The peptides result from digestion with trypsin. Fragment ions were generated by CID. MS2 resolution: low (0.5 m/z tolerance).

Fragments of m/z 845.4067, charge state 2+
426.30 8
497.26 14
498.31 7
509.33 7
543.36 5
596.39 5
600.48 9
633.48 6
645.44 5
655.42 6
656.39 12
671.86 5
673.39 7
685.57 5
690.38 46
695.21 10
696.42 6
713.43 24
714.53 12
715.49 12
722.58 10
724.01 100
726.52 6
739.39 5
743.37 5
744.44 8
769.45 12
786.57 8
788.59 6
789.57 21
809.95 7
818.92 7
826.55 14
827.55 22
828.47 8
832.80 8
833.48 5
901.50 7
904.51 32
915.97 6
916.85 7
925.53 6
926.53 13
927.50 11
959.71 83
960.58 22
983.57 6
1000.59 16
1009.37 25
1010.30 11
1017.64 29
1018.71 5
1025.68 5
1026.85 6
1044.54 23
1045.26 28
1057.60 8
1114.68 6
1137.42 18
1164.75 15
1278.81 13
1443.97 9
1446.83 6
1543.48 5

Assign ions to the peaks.
y7+ at 633.48, y8+ at 690.38, y9+ at 789.57, y10+ at 904.51, y11+ at 1017.64, y12+ at 1164.75, y13+ at 1278.81, y15+ at 1446.83, y15++ at 724.01, y16++ at 788.59, b8+ at 786.57, b9+ at 901.50, b10+ at 1000.59, b11+ at 1057.60, b12+ at 1114.68, b7-H2O+ at 655.42, b7-NH3+ at 656.39, b8-NH3+ at 769.45, b10-NH3+ at 983.57, a7+ at 645.44, y11+ iso1 at 1018.71

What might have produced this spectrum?
GGEPANFLDVGGGATAEK, probability 99%

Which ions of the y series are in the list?
y7, y8, y9, y10, y11, y12, y13, y15 and y16.

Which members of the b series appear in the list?
b8, b9, b10, b11 and b12.